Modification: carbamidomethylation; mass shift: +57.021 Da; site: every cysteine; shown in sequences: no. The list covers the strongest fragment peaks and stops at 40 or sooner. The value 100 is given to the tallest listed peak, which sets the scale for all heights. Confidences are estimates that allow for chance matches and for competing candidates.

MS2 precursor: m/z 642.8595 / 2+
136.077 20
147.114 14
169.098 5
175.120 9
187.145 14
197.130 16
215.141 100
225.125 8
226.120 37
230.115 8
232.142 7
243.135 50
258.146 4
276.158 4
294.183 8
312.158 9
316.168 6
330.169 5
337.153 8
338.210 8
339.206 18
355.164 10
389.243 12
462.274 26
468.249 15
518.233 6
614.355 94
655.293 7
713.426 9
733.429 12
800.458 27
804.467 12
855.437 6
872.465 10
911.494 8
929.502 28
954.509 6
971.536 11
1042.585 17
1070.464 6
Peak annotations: 147.114 [y1 +K] | 276.158 [y2 +E] | 389.243 [y3 +I] | 614.355 [y5 +PQ] | 713.426 [y6 +V] | 800.458 [y7 +S] | 929.502 [y8 +E] | 1042.585 [y9 +I] | 243.135 [b2 +EI] | 258.146 [y2-18] | 911.494 [y8-18] | 225.125 [b2-18] | 338.210 [b3-18] | 215.141 [a2] | 197.130 [internal-VP] | 226.120 [internal-PQ] | 312.158 [internal-IES-18] | 330.169 [internal-IES] | 339.206 [internal-PQI] | 468.249 [internal-PQIE]
Top candidate: EIIESVPQIEK (prob. 99%)
Mods: none | Error: +5.6 ppm | From protein: Enolase-phosphatase E1 (A0A8R2R8M9) | Measured neutral mass: 1283.704 Da | Order not fixed by the main ion series: E1-I2, P7-Q8

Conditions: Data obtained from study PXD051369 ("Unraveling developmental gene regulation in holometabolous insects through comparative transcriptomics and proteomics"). Sample: Bombyx mori. Recorded for this sample: material: whole animal; time: egg, freshly laid (white); stage: egg. Peptides were generated by digestion with trypsin. The mass spectrometer used was Orbitrap Exploris 480, with HCD as the fragmentation method.